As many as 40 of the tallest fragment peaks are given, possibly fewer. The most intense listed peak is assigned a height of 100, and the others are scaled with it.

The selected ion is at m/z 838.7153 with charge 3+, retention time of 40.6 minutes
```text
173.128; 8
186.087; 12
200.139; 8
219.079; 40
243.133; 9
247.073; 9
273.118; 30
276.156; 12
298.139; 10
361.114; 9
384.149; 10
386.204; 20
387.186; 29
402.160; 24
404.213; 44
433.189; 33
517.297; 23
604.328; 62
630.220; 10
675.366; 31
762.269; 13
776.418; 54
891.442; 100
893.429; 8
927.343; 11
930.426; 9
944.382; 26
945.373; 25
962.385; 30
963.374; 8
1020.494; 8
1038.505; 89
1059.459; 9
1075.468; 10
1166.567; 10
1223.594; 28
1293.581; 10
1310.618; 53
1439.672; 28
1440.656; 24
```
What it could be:
1) DMNSQADSLIESGQFDTASIQEK | 99%
Modified residues: none | Chemical formula: C103H164N28O43S | Calculated monoisotopic mass: 2513.1228 Da | Share of listed intensity explained: 86% | Cleavages seen: 16 of 22 | Neutral mass: 2513.124 Da | Residues the ladder does not order: D1-M2, S4-D7, S8-L9, E22-K23
Fragment assignments: y8 = 891.44 | y9 = 1038.51 | y5 = 604.33 | y7 = 776.42 | y12 = 1310.62 | y3 = 404.21 | a2 = 219.08 | y6 = 675.37 | int SGQ = 273.12 | b9 = 962.39 | y3-NH3 = 387.19 | y11 = 1223.59 | y13 = 1439.67 | b9-H2O = 944.38 | b9-NH3 = 945.37 | int SQAD = 402.16 | y4 = 517.30 | y3-H2O = 386.20 | b7 = 762.27 | int GQ = 186.09 | y2 = 276.16 | y10 = 1166.57 | b6-NH3 = 630.22 | b10 = 1075.47 | y12-NH3 = 1293.58 | int IE = 243.13 | b3 = 361.11 | b2 = 247.07 | y9-H2O = 1020.49

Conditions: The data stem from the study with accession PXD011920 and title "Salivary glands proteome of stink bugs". Digestion was done with trypsin. The instrument in this experiment was Q Exactive Plus.